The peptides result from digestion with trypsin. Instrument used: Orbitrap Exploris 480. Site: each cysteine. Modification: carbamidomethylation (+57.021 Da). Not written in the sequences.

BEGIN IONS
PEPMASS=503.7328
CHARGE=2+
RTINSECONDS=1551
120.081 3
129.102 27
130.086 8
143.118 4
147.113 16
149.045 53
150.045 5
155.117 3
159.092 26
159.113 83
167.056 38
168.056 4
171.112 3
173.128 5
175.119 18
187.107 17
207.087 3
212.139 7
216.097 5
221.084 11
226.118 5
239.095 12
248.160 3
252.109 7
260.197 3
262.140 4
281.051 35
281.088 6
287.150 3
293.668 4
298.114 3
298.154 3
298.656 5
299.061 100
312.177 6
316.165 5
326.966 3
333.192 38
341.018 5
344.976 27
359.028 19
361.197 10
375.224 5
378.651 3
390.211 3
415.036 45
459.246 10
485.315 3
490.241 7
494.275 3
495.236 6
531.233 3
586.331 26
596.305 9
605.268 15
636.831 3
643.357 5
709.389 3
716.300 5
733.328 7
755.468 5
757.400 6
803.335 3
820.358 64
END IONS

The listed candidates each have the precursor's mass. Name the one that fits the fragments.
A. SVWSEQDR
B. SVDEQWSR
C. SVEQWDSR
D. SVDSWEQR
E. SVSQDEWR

E; SVSQDEWR.

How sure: secure
Explained peaks:
mz,ion
159.092,Imm-W
159.113,a2
175.119,y1
187.107,b2
361.197,y2
490.241,y3
605.268,y4
716.300,y5-NH3
733.328,y5
803.335,y6-NH3
820.358,y6